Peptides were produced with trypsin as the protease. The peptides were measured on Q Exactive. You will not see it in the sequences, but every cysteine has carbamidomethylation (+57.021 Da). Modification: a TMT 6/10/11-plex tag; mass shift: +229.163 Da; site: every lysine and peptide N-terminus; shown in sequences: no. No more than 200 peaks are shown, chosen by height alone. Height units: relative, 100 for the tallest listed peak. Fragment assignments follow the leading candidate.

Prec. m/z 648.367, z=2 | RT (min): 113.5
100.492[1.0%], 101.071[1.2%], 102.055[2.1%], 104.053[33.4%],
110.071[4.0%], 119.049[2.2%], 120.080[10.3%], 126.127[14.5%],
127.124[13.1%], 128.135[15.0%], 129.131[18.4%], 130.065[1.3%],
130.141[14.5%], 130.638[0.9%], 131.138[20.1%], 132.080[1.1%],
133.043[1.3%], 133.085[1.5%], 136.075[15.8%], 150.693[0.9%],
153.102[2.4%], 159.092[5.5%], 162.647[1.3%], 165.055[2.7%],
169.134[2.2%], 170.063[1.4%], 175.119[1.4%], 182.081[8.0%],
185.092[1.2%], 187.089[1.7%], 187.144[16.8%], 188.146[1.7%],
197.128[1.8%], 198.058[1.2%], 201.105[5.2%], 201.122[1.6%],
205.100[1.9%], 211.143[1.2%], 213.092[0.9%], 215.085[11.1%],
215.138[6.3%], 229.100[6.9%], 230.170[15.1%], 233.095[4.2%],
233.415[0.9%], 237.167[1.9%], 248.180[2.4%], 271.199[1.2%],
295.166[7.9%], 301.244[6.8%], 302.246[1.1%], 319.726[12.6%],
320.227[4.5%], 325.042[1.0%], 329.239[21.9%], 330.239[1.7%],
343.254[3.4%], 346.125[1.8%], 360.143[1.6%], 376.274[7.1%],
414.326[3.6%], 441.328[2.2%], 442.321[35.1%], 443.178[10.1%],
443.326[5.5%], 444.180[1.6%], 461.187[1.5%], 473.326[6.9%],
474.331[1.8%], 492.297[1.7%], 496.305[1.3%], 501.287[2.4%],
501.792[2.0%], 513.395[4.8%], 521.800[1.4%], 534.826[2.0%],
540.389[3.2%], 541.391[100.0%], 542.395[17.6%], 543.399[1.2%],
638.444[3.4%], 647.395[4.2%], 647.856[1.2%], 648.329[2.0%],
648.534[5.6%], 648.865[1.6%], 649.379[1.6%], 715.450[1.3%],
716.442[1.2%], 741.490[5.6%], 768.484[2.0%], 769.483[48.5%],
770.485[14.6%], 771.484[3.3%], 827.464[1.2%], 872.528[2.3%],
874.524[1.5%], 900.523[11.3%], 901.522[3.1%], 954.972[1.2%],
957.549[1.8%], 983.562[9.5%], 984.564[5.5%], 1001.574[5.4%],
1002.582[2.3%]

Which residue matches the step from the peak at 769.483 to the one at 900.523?
It works out to 131.040, which fits methionine (M) (residue mass 131.040).

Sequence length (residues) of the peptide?
It has 9 residues.

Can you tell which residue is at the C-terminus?
Tyrosine (Y).

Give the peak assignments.
182.081 y1 +Y, 295.166 y2 +L, 329.239 b1 +V, 442.321 b2 +I, 541.391 b3 +V, 638.444 b4 +P, 769.483 b5 +M, 900.523 b6 +M, 1001.574 b7 +T, 983.562 b7-H2O, 301.244 a1, 414.326 a2, 513.395 a3, 741.490 a5, 872.528 a6, 169.134 int(VP-CO), 187.144 int(TL-CO), 197.128 int(VP), 201.105 int(PM-CO), 205.100 int(MT-CO), 215.085 int(MT-H2O), 215.138 int(TL), 229.100 int(PM), 233.095 int(MT), 360.143 int(PMM), 461.187 int(PMMT), 104.053 imm M, 136.075 imm Y, 230.170 tag ion, 126.127 reporter, 127.124 reporter, 128.135 reporter, 129.131 reporter, 130.141 reporter, 131.138 reporter, 188.146 int(TL-CO) isotope, 302.246 a1 isotope, 330.239 b1 isotope, 443.326 b2 isotope, 542.395 b3 isotope, 543.399 b3 2nd isotope, 770.485 b5 isotope, 771.484 b5 2nd isotope, 901.522 b6 isotope, 984.564 b7-H2O isotope, 1002.582 b7 isotope

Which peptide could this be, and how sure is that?
VIVPMMTLY
ID confidence: firm, 99%
Could also be: nothing close